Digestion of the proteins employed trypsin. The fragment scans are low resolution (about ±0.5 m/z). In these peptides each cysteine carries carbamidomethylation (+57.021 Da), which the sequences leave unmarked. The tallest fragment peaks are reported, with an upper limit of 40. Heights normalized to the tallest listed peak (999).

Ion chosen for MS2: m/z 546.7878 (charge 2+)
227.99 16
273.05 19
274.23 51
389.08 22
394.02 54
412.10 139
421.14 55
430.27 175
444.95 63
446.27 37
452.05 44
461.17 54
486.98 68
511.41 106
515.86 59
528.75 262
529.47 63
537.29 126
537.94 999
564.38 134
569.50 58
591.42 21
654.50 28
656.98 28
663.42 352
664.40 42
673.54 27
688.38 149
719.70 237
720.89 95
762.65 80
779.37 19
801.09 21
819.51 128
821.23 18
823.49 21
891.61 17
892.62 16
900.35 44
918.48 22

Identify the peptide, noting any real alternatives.
1. DGTGVVE(+14.02)FVR (prob. 0.90)

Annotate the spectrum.
  537.94 precursor-H2O 2+
  663.42 y5
  430.27 b5
  412.10 b5-H2O
  564.38 y4
  819.51 y7
  511.41 b6-H2O
  762.65 y6
  529.47 b6
  664.40 y5 13C
  654.50 b7-H2O
  918.48 b9